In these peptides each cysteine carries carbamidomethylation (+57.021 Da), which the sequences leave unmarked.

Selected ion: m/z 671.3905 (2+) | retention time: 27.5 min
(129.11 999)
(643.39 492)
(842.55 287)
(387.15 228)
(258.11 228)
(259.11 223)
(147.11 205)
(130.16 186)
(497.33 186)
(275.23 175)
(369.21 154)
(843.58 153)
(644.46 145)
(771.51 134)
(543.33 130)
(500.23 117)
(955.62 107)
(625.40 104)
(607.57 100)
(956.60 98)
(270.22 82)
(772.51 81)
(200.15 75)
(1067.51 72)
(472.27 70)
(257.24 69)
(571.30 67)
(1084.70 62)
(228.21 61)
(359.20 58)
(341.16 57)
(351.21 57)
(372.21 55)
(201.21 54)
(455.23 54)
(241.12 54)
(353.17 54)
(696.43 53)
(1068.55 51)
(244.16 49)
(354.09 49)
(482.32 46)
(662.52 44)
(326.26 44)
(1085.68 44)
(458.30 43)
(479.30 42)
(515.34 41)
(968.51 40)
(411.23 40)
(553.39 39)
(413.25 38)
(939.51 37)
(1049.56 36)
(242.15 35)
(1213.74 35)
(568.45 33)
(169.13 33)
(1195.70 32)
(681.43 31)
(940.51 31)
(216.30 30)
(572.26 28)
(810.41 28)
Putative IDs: unknown
Precursor neutral mass: 1340.766 Da

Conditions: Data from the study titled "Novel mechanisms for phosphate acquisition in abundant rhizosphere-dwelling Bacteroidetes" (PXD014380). The sample is from Flavobacterium sp. 316. The sample: strain: DSM2064 (UW101); treatment: phosphate deplete; dose: 50 µM KH2PO4; medium: Minimal A medium with glucose. Cleaved with trypsin. The mass spectrometer used for acquisition was Orbitrap Fusion ETD. The fragment scans are low resolution (about ±0.5 m/z).